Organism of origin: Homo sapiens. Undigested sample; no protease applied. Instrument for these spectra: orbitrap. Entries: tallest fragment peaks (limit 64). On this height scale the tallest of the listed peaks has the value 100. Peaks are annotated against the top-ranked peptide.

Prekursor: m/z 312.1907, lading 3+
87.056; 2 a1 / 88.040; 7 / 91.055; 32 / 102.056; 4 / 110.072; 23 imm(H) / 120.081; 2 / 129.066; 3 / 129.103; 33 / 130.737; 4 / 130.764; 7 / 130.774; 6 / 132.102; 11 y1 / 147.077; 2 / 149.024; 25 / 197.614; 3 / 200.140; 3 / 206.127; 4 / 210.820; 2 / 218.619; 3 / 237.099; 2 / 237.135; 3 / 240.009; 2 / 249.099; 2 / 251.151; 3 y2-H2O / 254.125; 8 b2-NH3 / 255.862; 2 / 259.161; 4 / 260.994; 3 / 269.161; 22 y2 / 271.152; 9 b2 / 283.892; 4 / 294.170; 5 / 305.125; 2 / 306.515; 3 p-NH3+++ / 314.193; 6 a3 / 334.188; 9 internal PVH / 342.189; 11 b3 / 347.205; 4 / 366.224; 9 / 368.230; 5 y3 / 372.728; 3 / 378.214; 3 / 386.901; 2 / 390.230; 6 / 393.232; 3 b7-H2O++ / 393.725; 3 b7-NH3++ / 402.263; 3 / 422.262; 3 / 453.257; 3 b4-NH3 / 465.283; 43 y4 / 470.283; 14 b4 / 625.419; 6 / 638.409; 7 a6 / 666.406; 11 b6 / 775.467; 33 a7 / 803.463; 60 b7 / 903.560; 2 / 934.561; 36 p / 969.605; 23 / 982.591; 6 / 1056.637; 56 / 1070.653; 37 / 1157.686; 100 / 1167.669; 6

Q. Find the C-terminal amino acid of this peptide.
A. L/I (leucine or isoleucine).

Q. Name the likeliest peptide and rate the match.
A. NRAKPVHL
Confidence: almost certain, 99%
Other contenders: none found

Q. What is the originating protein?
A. Epithelial-stromal interaction protein 1 (EPSTI1, Q96J88), residues 98 to 105.